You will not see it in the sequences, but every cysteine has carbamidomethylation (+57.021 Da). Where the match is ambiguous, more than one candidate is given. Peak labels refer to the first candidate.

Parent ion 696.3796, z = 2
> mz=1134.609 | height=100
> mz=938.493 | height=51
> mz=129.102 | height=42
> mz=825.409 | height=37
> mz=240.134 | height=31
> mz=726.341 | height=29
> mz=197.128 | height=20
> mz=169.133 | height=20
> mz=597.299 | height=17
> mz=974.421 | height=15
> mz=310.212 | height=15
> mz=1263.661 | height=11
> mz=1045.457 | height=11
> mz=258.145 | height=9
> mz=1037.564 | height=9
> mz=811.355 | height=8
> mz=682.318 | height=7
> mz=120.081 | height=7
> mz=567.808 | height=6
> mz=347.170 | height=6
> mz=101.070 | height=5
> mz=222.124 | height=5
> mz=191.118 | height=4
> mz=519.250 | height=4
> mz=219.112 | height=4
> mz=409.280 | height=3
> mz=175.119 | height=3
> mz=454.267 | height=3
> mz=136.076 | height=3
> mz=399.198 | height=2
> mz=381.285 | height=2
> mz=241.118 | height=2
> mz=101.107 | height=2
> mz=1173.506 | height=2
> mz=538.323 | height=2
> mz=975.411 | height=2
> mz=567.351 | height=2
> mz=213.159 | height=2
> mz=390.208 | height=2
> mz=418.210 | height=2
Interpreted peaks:
175.119 y1
597.299 y5
726.341 y6
825.409 y7
938.493 y8
1037.564 y9
1134.609 y10
567.808 y10 2+
1263.661 y11
258.145 b2
454.267 b4
567.351 b5
240.134 b2-H2O
241.118 b2-NH3
101.107 a1
169.133 PV-CO internal
197.128 PV internal
213.159 VL internal
310.212 PVL internal
409.280 PVLV internal
538.323 PVLVE internal
136.076 imm(Y)
Shortlist:
  KEPVLVEGYTTR (prob. 99%)
Mods: none | Formula: C62H102N16O20 | Mass error: -0.7 ppm | Bonds covered: 8 of 11 | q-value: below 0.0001 | Protein match: Calcineurin-like phosphoesterase domain-containing protein (SMACR_01344, A0A8S8ZXE6) | Residues: 528-539 | Residues the ladder does not order: G8-T11
Apparently also in the isolation window: FAQAYEYETNR (2+), giving b2 219.112, b3 347.170, y3 390.208, b4 418.210, y4 519.250, y5 682.318, y6 811.355, y7 974.421, y8 1045.457

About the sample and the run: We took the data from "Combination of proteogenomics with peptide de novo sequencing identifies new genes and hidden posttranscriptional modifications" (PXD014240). Sample: Sordaria macrospora. Digested with trypsin.